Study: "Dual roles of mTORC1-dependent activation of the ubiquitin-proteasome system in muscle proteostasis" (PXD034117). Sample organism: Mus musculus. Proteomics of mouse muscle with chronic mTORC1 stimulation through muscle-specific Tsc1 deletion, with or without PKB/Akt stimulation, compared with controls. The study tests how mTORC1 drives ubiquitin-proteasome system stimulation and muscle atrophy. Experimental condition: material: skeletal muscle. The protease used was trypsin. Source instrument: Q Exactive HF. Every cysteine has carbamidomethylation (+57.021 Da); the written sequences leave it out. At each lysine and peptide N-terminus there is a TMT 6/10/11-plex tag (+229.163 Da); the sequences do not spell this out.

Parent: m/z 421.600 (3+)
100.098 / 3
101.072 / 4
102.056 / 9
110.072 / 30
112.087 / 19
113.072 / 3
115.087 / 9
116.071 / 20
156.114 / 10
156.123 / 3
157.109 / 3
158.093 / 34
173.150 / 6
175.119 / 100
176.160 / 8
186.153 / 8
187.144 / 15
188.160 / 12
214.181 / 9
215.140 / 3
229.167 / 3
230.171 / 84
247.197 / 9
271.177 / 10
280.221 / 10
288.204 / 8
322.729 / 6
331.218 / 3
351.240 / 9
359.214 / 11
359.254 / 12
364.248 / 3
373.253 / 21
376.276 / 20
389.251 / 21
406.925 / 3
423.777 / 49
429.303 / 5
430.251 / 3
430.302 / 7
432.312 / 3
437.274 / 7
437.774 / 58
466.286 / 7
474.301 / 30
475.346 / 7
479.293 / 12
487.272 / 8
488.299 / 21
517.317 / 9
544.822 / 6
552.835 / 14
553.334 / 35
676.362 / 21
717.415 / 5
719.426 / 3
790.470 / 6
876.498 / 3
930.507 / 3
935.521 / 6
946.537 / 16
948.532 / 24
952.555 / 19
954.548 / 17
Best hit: KGTETLR
Match probability: 0.99
Explained intensity: 45%; Organism: Mus musculus; Observed mass: 1261.778 Da
Ion assignments:
y1+: 175.119
intact tag: 230.171
b4++: 437.774
y1-NH3+: 158.093
b3++: 373.253
b5++: 488.299
y3+: 389.251
y6+: 676.362
imm(R-NH3): 112.087
b5-H2O++: 479.293
y2-NH3+: 271.177
imm(E): 102.056
y2+: 288.204
b2++: 322.729
y1-H2O+: 157.109
b3-H2O++: 364.248